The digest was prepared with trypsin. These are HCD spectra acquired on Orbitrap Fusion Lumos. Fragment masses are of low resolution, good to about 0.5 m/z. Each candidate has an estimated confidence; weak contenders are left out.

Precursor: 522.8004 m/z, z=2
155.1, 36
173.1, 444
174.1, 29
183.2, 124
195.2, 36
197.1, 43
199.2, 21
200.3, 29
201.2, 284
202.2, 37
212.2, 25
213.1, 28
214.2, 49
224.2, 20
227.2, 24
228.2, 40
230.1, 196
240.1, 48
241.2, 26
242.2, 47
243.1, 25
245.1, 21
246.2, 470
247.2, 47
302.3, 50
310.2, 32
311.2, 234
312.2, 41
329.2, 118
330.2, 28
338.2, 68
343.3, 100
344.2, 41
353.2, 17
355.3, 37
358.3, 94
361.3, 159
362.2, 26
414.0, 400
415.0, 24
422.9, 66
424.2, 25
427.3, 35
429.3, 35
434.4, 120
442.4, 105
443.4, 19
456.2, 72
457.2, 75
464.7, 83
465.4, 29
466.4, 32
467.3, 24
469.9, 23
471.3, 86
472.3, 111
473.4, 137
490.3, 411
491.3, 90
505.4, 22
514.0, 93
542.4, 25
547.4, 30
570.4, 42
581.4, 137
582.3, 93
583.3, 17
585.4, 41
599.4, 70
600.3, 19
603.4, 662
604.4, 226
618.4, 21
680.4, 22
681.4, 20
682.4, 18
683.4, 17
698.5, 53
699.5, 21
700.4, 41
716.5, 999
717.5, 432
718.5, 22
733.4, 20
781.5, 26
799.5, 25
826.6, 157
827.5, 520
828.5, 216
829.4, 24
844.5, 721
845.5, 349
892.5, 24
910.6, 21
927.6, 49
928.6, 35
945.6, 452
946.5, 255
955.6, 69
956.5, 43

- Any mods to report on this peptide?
  None.

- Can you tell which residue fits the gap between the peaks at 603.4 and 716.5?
  Gap of 113.1 observed, consistent with residue mass 113.1 for leucine or isoleucine (L/I).

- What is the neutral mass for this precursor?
  1043.586 Da, from (m/z − 1.00728) × 2.

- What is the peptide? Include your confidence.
  * VTQLIEDVK	99%

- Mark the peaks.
  246.2: y(2); 361.3: y(3); 490.3: y(4); 603.4: y(5); 716.5: y(6); 844.5: y(7); 945.6: y(8); 473.4: y(8)²⁺; 201.2: b(2); 329.2: b(3); 442.4: b(4); 799.5: b(7); 228.2: y(2)-H2O; 343.3: y(3)-H2O; 472.3: y(4)-H2O; 585.4: y(5)-H2O; 698.5: y(6)-H2O; 826.6: y(7)-H2O; 827.5: y(7)-NH3; 927.6: y(8)-H2O; 183.2: b(2)-H2O; 311.2: b(3)-H2O; 424.2: b(4)-H2O; 781.5: b(7)-H2O; 173.1: a(2); 514.0: prec-H2O²⁺; 362.2: y(3) iso1; 443.4: b(4) iso1; 491.3: y(4) iso1; 604.4: y(5) iso1; 717.5: y(6) iso1; 828.5: y(7)-NH3 iso1; 845.5: y(7) iso1; 946.5: y(8) iso1

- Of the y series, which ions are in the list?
  y2, y3, y4, y5, y6, y7 and y8.

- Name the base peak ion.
  The peak at m/z 716.5 is the ion y(6), which here means the last 6 residues (LIEDVK), charge 1+.

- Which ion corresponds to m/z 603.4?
  m/z: 603.4 | Ion: y(5) | Description: the last 5 residues (IEDVK), charge 1+

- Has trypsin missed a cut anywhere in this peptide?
  Zero missed sites.